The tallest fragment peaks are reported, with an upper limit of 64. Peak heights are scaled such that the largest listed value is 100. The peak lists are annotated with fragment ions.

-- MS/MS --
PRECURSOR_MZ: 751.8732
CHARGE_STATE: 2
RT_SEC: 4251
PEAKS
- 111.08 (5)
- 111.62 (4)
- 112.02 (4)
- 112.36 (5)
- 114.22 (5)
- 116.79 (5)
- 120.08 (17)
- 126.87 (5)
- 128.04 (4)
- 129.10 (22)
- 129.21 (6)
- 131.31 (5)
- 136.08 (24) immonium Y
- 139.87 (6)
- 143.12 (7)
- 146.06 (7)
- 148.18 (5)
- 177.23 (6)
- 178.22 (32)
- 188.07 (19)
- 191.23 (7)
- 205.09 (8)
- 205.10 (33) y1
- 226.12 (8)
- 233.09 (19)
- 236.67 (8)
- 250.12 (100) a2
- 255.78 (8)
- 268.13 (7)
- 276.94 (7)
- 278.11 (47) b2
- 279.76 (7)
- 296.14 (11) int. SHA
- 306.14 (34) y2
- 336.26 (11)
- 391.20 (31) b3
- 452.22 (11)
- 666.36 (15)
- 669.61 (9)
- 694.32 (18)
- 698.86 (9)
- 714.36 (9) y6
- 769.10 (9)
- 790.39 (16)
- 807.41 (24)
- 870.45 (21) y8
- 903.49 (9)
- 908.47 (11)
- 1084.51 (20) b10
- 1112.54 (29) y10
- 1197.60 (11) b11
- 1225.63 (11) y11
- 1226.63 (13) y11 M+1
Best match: NYINQGVSHALTW, probability 99%
Modifications: none; Formula: C68H99N19O20; Precursor error: +0.3 ppm; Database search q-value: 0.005; Source protein: Importin-7 (IPO7, O95373); Protein positions: 327-339; Species: Homo sapiens; Neutral mass: 1501.732 Da

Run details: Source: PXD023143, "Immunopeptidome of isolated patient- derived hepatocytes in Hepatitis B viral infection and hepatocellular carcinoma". This one is from Homo sapiens. The sample: extract: HLA-I bound peptides (immunoprecipitation). Keep in mind that nobody digested this sample with a protease before measuring it. Instrument: Orbitrap Fusion Lumos, HCD.